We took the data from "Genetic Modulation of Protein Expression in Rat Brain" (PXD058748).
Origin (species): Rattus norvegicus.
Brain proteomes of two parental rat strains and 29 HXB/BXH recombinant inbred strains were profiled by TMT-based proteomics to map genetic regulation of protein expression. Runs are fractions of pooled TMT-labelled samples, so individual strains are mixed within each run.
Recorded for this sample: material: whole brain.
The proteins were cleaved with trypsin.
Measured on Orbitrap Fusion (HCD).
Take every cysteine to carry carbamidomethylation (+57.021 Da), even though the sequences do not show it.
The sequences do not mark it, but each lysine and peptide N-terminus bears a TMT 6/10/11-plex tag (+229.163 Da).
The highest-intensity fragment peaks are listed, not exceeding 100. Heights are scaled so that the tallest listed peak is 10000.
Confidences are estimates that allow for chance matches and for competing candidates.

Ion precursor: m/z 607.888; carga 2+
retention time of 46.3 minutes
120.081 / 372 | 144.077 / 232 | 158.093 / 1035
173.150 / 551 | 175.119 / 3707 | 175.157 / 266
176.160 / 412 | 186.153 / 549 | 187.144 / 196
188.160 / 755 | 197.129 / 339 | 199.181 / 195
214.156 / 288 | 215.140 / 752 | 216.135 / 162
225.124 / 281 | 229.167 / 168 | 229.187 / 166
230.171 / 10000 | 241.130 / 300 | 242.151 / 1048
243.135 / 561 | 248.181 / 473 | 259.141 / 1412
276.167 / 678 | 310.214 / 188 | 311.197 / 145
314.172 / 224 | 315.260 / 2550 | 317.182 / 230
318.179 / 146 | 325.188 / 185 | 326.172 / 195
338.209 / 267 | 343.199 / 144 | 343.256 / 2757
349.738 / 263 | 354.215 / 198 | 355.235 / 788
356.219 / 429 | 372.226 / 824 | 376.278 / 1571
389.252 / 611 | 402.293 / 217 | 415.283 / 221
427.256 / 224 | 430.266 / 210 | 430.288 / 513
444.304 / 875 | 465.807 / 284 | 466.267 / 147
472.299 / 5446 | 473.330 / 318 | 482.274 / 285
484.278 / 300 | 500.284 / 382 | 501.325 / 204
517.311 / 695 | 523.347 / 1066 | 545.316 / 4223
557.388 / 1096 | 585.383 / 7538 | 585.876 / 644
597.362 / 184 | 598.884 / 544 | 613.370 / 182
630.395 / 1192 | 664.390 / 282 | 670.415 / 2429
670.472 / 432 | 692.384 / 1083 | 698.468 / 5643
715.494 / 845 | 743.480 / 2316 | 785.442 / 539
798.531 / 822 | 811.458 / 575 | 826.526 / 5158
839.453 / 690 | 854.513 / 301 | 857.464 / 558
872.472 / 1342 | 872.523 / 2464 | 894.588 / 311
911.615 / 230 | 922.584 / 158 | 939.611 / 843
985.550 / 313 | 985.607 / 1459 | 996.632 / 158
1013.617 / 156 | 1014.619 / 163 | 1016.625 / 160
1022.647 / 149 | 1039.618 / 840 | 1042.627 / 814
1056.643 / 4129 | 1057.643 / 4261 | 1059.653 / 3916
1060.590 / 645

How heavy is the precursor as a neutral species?
1213.761 Da, where the mass equals 2 times (m/z − 1.00728).

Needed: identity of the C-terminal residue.
The residue is arginine (R).

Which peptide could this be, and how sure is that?
1) LEILQLTR | confident

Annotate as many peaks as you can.
y1-NH3: 158.09
y1: 175.12
internal LT-CO: 187.14
internal LT-H2O: 197.13
internal LQ-CO: 214.16
internal LT: 215.14
internal EI-H2O: 225.12
cleaved tag: 230.17
internal LQ: 242.15
internal EI: 243.14
y2-NH3: 259.14
y2: 276.17
a1: 315.26
internal QLT-H2O: 325.19
internal EIL-H2O: 338.21
internal QLT: 343.20
b1: 343.26
internal ILQ: 355.24
internal EIL: 356.22
y3-NH3: 372.23
y3: 389.25
a2: 444.30
b2: 472.30
internal EILQ: 484.28
y4-NH3: 500.28
y4: 517.31
a3: 557.39
b3: 585.38
precursor-H2O^2+: 598.88
y5-NH3: 613.37
y5: 630.40
a4: 670.47
b4: 698.47
y6: 743.48
a5: 798.53
b5: 826.53
y7-H2O: 854.51
y7: 872.52
a6: 911.62
b6-NH3: 922.58
b6: 939.61
b7-H2O: 1022.65

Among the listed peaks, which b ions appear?
b1, b2, b3, b4, b5 and b6.

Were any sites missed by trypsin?
No missed sites.

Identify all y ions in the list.
y1, y2, y3, y4, y5, y6 and y7.